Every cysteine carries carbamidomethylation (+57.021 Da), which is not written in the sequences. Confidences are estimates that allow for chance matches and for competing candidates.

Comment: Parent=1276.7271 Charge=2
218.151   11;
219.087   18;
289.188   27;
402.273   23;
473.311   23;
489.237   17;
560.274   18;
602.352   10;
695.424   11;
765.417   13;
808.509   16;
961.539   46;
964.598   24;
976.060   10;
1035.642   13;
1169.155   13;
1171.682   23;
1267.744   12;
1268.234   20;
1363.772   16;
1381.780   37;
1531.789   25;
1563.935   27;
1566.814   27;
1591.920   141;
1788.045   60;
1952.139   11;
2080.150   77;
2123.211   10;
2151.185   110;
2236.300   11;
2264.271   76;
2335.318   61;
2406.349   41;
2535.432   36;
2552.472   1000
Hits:
1. RKPEALLGVATGSTPLPVYEALAAK - very strong
Molecular formula: C116H194N30O34
Monoisotopic mass: 2551.4374 Da
Share of listed intensity explained: 44%
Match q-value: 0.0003
Protein: Glucosamine-6-phosphate deaminase (nagB, A0ABY3YYK0)
Location: 26-50
Observed mass: 2551.440 Da
Peak annotations: 218.15 [y2] | 289.19 [y3] | 402.27 [y4] | 473.31 [y5] | 489.24 [internal PVYE] | 560.27 [internal PVYEA] | 602.35 [y6] | 695.42 [b6] | 765.42 [y7] | 808.51 [b7] | 961.54 [y9] | 964.60 [b9] | 976.06 [b19^2] | 1035.64 [b10] | 1171.68 [y11] | 1363.77 [b14-H2O] | 1381.78 [b14] | 1563.94 [a16] | 1591.92 [b16] | 1788.05 [b18] | 2080.15 [b20] | 2151.19 [b21] | 2264.27 [b22] | 2335.32 [b23] | 2406.35 [b24]

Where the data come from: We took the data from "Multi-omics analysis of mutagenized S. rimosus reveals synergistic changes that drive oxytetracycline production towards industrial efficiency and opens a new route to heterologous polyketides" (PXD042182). The specimen is from Streptomyces rimosus subsp. rimosus. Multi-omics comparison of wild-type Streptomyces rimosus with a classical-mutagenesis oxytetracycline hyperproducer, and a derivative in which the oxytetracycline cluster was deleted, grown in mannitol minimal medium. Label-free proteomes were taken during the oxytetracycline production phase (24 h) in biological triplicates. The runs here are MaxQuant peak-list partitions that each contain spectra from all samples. Sample details: material: cells. Peptides were produced with trypsin as the protease. Spectrometer: Q Exactive HF. The peak lists were processed by MaxQuant, which moves fragments of known charge to their 1+ m/z.